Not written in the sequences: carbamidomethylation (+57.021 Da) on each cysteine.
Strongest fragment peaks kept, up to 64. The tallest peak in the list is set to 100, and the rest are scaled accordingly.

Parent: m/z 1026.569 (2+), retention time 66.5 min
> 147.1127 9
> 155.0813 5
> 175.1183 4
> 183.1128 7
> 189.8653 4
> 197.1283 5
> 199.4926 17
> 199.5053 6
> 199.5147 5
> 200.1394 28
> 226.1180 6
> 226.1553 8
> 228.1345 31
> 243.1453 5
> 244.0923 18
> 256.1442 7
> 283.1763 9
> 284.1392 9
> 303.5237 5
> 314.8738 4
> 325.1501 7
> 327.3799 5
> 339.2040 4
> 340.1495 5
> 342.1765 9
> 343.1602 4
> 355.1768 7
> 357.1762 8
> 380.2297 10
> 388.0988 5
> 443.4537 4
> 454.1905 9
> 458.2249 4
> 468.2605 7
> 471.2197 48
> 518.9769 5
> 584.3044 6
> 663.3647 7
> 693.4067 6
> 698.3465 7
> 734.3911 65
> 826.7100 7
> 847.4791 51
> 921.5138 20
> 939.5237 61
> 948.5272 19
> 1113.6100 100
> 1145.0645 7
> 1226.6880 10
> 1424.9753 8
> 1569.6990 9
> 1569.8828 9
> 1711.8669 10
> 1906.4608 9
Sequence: NLNEINKIPGPKPWALTF (confidence 90%)
Modifications: none | Share of listed intensity explained: 68% | Bond coverage: 8 of 17 | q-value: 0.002 | Protein match: Fructose-bisphosphate aldolase (P53442) | Location: 283-300 | Peptide ends: one end was not made by the enzyme | Stretches of unproven order: N1-L2, P9-K12, P13-F18
Fragment ions: internal PG 155.0813, a2 200.1394, internal PK 226.1553, b2 228.1345, internal NK 243.1453, internal NE 244.0923, internal PW-CO 256.1442, internal GPK 283.1763, internal PW 284.1392, b3-NH3 325.1501, b3 342.1765, internal PWA 355.1768, internal LNE 357.1762, internal PGPK 380.2297, b4-NH3 454.1905, internal PWAL 468.2605, b4 471.2197, b5 584.3044, internal PGPKPW 663.3647, internal PKPWAL 693.4067, b6 698.3465, y6 734.3911, b8-H2O 921.5138, b8 939.5237, y10 1113.6100, y11 1226.6880

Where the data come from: The sample derives from Schistosoma mansoni. Experimental condition: material: esophageal fragment; time: adult, 45 days after mouse infection. Digest: trypsin.